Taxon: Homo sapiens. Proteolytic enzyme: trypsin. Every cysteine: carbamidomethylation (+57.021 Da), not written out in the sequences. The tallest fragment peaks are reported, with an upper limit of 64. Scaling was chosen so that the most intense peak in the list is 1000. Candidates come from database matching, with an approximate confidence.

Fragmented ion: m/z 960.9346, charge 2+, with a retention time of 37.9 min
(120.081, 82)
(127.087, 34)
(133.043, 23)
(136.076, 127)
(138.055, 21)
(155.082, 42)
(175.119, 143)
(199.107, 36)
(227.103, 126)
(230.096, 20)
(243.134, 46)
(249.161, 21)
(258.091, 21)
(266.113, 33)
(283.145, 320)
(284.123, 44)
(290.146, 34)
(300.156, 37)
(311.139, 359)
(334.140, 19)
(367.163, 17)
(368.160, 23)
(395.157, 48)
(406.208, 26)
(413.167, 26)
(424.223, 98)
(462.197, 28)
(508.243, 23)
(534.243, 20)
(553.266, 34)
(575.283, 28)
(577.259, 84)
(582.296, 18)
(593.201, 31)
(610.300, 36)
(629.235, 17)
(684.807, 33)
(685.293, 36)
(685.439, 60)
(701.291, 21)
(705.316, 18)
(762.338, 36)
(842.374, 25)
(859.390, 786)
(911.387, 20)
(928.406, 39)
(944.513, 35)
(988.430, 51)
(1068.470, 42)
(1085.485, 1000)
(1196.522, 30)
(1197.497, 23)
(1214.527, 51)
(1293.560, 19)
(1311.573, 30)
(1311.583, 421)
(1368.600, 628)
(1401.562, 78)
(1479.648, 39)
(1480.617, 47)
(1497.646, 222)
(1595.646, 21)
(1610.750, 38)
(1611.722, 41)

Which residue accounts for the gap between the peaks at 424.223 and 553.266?
A gap of 129.043 fits glutamine (Q) with deamidation, residue mass 129.043.

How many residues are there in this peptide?
Peptide length = 17 residues.

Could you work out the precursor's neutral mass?
A neutral mass of 1919.855 Da follows from (m/z − 1.00728) × 2.

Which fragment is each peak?
y(1) 175.119, y(2) 290.146, y(5) 577.259, y(6) 705.316, y(7) 762.338, y(8) 859.390, y(9) 988.430, y(10) 1085.485, y(11) 1214.527, y(12) 1311.583, y(13) 1368.600, y(13)^2 684.807, y(14) 1497.646, b(2) 311.139, b(3) 424.223, b(4) 553.266, y(10)-H2O^2 534.243, y(11)-H2O 1196.522, y(11)-NH3 1197.497, y(12)-H2O 1293.560, y(14)-H2O 1479.648, y(14)-NH3 1480.617, b(3)-H2O 406.208, a(2) 283.145, internal GP-CO 127.087, internal GP 155.082, internal PE-CO 199.107, internal PE 227.103, internal LQ(+0.98) 243.134, internal Q(+0.98)GP 284.123, internal LQ(+0.98)G 300.156, internal Q(+0.98)GPE 413.167, imm. F 120.081, imm. Y 136.076

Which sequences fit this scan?
FYLQ(+0.98)GPEPEPGQGTEDR
Probability correct: 99%

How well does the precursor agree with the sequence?
Using the theoretical m/z of 960.9341, one obtains an error of +0.5 ppm.

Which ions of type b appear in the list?
b2, b3 and b4.

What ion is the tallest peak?
m/z 1085.485 is assigned as y(10), that is, the last 10 residues (PEPGQGTEDR), charge 1+.

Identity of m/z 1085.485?
You are looking at y(10) at m/z 1085.485, which corresponds to the last 10 residues (PEPGQGTEDR), charge 1+.